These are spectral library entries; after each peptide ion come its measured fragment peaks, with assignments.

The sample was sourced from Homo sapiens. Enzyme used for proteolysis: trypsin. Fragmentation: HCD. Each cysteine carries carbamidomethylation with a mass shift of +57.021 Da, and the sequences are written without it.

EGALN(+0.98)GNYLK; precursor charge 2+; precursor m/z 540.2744
101.071 / 1252; 102.055 / 2314 "a(1)"; 110.072 / 2998; 115.087 / 676; 120.081 / 4258
129.066 / 723; 129.102 / 5239 "y(1)-18"; 130.086 / 2369 "y(1)-17"; 136.076 / 7139 "imm Y"; 137.104 / 1027
137.116 / 2620; 141.066 / 811; 142.097 / 525; 143.118 / 1404; 146.060 / 537
147.113 / 3713 "y(1)"; 155.128 / 1541; 157.134 / 1794; 159.076 / 1064 "a(2)"; 169.061 / 1729 "b(2)-18"
171.077 / 739; 173.071 / 3201; 173.129 / 1024; 174.055 / 815; 175.119 / 1271
183.113 / 724; 183.149 / 508; 185.092 / 506; 185.128 / 1459; 187.071 / 3132 "b(2)"
187.144 / 2976; 189.087 / 1326; 201.123 / 1344; 212.103 / 1694; 215.139 / 1145
217.082 / 1510; 219.113 / 679; 229.119 / 696; 240.098 / 980 "b(3)-18"; 249.160 / 831
258.108 / 2339 "b(3)"; 260.197 / 1315 "y(2)"; 287.099 / 1288 "int N(+0.98)GN"; 298.212 / 784; 325.188 / 715
356.125 / 618; 422.165 / 723; 423.261 / 612 "y(3)"; 450.163 / 1240 "int N(+0.98)GNY"; 484.239 / 685
518.225 / 746; 535.251 / 705; 538.303 / 880; 563.243 / 577; 594.325 / 1361 "y(5)"
609.340 / 654; 622.365 / 740; 636.311 / 547; 691.336 / 573; 692.325 / 861 "y(6)-17"
709.352 / 10000 "y(6)"; 738.379 / 2671; 822.437 / 2037 "y(7)"; 870.424 / 583
Probability: 98%

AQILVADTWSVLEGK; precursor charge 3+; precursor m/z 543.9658
129.102 / 1099 "y(1)-18"; 130.065 / 2074; 132.081 / 1044; 143.118 / 422 "int VA-28"; 159.079 / 525
159.091 / 9536 "imm W"; 159.112 / 520; 166.050 / 621; 171.112 / 426 "int VA"; 183.076 / 3445 "b(2)-17"
185.164 / 1810 "int LV-28"; 186.123 / 370 "y(2)-18"; 187.087 / 447; 187.108 / 576 "y(2)-17"; 199.180 / 1732 "int IL-28"
200.103 / 7939 "b(2)"; 201.123 / 397; 204.134 / 4463 "y(2)"; 213.159 / 1170 "int LV"; 215.138 / 1053 "int LE-28"
227.175 / 2810 "int IL"; 243.136 / 843 "int LE"; 284.009 / 536; 313.186 / 4280 "b(3)"; 315.166 / 2898 "y(3)-18"
326.245 / 528 "int ILV"; 333.177 / 2532 "y(3)"; 353.181 / 437; 355.174 / 400; 386.971 / 350
398.278 / 451 "a(4)"; 401.210 / 1129 "y(7)-17(2+)"; 405.439 / 414; 412.253 / 475; 426.271 / 1451 "b(4)"
437.277 / 418; 444.996 / 503; 446.260 / 4590 "y(4)"; 451.742 / 391; 468.978 / 574
508.310 / 477 "b(5)-17"; 509.270 / 556; 525.339 / 1740 "b(5)"; 526.888 / 359; 632.257 / 390
632.360 / 10000 "y(6)"; 634.362 / 513; 640.348 / 407; 689.831 / 565; 711.400 / 472 "b(7)"
812.453 / 359 "b(8)"; 818.431 / 2482; 859.460 / 384; 920.484 / 362; 932.454 / 574
1016.503 / 448 "y(9)-18"; 1034.517 / 483 "y(9)"; 1087.539 / 1008 "y(10)-18"; 1105.554 / 1226 "y(10)"; 1115.537 / 436
1186.587 / 358; 1187.599 / 385 "y(11)-17"; 1204.631 / 1089 "y(11)"; 1535.770 / 428
Probability: 99%

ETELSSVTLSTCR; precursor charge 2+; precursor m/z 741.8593
102.055 / 4202 "a(1)"; 110.072 / 1324; 112.087 / 560 "imm R-17"; 120.081 / 2812; 127.087 / 623
129.066 / 800; 129.102 / 5864; 130.050 / 906; 130.087 / 934; 133.043 / 1243 "imm C(cam)"
136.076 / 2230; 140.071 / 2073; 147.113 / 998; 155.081 / 1176; 158.093 / 767 "y(1)-17"
167.081 / 1146; 175.119 / 4001 "y(1)"; 185.092 / 2023; 187.144 / 550 "int TL-28"; 195.076 / 4004
197.128 / 964 "int TL-18"; 201.124 / 1102 "int LS"; 203.103 / 1530 "a(2)"; 213.087 / 5439 "b(2)-18"; 215.139 / 1350 "int TL"
225.123 / 561 "int EL-18"; 226.119 / 571; 231.097 / 2424 "b(2)"; 234.124 / 660; 240.134 / 549
243.133 / 1226 "int EL"; 256.129 / 603; 262.086 / 627 "int TC"; 270.145 / 670; 296.124 / 830
312.154 / 901; 318.123 / 1422 "y(2)-17"; 324.119 / 2251; 335.148 / 789 "y(2)"; 342.129 / 4624 "b(3)-18"
360.140 / 2222 "b(3)"; 419.172 / 693 "y(3)-17"; 427.224 / 629; 436.197 / 1061 "y(3)"; 439.233 / 606
455.214 / 894 "b(4)-18"; 506.203 / 772 "y(4)-17"; 523.229 / 3860 "y(4)"; 542.244 / 709 "b(5)-18"; 636.313 / 2664 "y(5)"
693.337 / 755; 711.361 / 855; 712.354 / 543; 719.891 / 2324; 720.403 / 1383
737.361 / 8105 "y(6)"; 836.429 / 3257 "y(7)"; 923.461 / 6143 "y(8)"; 974.479 / 603; 992.484 / 1142 "y(9)-18"
1010.494 / 10000 "y(9)"; 1121.476 / 1041; 1123.582 / 2725 "y(10)"; 1252.622 / 1262 "y(11)"
Probability: 99%